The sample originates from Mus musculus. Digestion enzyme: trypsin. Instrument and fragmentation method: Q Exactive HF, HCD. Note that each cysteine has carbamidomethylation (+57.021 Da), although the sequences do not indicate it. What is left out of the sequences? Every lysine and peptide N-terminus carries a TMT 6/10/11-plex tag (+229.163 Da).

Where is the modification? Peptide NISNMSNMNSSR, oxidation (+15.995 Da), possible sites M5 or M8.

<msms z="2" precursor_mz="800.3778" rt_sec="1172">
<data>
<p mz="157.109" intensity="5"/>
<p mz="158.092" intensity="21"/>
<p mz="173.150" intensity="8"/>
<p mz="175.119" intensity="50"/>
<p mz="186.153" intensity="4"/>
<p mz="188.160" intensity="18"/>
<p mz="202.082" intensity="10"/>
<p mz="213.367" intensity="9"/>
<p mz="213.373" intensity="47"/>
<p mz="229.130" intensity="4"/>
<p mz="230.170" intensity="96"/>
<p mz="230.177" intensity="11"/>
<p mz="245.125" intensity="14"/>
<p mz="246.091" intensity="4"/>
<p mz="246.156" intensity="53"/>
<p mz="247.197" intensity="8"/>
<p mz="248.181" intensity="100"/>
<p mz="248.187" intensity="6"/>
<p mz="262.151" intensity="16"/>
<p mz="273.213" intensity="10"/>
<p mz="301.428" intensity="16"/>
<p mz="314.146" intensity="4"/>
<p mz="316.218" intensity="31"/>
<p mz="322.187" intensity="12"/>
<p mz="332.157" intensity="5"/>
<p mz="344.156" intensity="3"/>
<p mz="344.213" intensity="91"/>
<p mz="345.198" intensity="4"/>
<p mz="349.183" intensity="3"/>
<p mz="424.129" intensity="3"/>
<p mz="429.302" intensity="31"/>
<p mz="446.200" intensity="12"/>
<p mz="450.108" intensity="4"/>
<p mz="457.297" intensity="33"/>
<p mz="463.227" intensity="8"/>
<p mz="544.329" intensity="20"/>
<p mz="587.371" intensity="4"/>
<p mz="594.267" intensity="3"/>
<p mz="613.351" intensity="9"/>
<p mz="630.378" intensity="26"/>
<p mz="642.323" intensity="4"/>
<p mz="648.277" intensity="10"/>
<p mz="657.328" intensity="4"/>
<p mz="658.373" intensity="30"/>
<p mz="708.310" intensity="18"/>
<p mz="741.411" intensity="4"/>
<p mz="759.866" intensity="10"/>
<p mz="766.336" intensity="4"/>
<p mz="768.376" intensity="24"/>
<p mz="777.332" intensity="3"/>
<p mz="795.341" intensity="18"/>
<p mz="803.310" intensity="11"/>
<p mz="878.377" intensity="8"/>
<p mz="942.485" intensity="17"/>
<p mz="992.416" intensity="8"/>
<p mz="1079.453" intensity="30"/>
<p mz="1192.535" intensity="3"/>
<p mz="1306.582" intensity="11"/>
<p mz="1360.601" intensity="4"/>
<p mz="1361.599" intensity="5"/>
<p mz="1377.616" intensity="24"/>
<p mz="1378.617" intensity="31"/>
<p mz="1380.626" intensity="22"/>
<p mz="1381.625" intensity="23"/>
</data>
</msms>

M5 carries the modification: NISNM[Oxidation]SNMNSSR. The ion evidence from y5+ at 594.267, y6+ at 708.310 and y7+ at 795.341 matches a modified M5 and not a modification on M8.

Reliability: very strong
Peak labels:
157.109,y1-H2O+
158.092,y1-NH3+
175.119,y1+
230.170,whole tag
245.125,y2-NH3+
262.151,y2+
316.218,a1+
332.157,y3-NH3+
344.213,b1+
349.183,y3+
429.302,a2+
446.200,y4-NH3+
457.297,b2+
463.227,y4+
544.329,b3+
594.267,y5+
630.378,a4+
658.373,b4+
708.310,y6+
741.411,b5-CH4SO+
768.376,precursor-CH4SO++
777.332,y7-H2O+
795.341,y7+
878.377,y8-CH4SO+
942.485,b7-CH4SO+
992.416,y9-CH4SO+
1079.453,y10-CH4SO+
1192.535,y11-CH4SO+